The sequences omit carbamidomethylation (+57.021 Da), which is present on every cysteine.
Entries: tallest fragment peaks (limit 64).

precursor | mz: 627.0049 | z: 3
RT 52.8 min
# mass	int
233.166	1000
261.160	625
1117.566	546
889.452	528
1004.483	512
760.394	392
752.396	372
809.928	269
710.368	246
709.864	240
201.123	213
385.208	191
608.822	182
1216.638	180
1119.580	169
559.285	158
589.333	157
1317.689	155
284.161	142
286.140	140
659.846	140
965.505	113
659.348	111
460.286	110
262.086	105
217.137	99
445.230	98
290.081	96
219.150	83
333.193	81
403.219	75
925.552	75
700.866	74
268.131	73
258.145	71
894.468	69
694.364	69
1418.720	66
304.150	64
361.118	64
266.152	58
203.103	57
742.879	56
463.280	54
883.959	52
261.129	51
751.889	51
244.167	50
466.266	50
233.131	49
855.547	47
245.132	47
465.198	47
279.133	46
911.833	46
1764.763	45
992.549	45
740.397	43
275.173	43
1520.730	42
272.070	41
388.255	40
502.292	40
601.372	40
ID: LFVTTTVLDHYETALR
Confidence: 0.99
Also possible: -
Mods: none
Elemental formula: C86H135N21O26
Precursor mass error: +2.2 ppm
Bonds covered: 11 of 15
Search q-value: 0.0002
Source protein: Basic juvenile hormone-suppressible protein 2-like (LOC113516016, A0A6J1WMG8)
Residues: 412-427
Precursor neutral mass: 1877.993 Da
Peak annotations: internal VT at 201.123, internal TT at 203.103, a2+ at 233.166, b2+ at 261.160, internal TTT-H2O at 286.140, internal TTT at 304.150, internal VTTT at 403.219, y7++ at 445.230, y4+ at 460.286, internal YETA at 465.198, y9++ at 559.285, y5+ at 589.333, y10++ at 608.822, y11++ at 659.348, y11++ isotope at 659.846, y12-H2O++ at 700.866, y12++ at 709.864, b12++ at 710.368, b13-H2O++ at 751.889, y6+ at 752.396, y13++ at 760.394, y14++ at 809.928, y7+ at 889.452, y8+ at 1004.483, y9+ at 1117.566, y10+ at 1216.638, y11+ at 1317.689, y12+ at 1418.720

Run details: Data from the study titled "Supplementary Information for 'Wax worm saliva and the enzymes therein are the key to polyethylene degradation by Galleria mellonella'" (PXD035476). The sample comes from Galleria mellonella. The study asks whether wax worm (Galleria mellonella larva) saliva and its enzymes oxidize and depolymerize polyethylene. Saliva proteins were profiled by shotgun proteomics, and fractions from size exclusion and ion exchange chromatography were analysed to narrow down candidate oxidases. Protease for the digest: trypsin. Instrument: Q Exactive HF.